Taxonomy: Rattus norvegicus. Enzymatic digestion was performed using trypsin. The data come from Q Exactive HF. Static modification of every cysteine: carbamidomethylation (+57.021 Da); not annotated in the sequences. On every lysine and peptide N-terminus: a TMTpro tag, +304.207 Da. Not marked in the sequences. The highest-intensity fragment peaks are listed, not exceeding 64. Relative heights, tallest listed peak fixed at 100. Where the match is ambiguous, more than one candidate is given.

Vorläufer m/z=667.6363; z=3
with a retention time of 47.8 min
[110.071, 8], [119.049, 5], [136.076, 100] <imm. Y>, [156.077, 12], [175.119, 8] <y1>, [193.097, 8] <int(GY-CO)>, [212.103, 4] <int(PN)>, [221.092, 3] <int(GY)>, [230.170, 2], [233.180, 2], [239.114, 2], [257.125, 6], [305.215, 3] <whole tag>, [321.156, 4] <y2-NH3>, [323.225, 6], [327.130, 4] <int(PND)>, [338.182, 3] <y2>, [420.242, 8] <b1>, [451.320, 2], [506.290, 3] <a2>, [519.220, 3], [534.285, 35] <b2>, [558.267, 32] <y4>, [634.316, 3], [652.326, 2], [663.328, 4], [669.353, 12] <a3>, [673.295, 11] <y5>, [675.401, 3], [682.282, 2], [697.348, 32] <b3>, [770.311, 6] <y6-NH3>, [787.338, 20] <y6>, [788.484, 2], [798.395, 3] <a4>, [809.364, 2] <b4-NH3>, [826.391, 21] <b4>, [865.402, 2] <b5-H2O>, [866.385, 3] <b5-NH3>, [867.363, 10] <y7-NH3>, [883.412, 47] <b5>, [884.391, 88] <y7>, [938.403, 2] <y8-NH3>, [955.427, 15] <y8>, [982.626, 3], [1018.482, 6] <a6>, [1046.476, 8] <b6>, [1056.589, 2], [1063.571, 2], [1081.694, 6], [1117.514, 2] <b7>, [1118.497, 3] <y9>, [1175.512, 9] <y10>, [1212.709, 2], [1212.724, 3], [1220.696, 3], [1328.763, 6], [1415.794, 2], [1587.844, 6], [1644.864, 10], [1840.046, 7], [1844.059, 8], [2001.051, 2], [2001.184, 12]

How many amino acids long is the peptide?
Peptide length = 14 residues.

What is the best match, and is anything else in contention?
1) DNYEGYAPNDGYYR (very strong)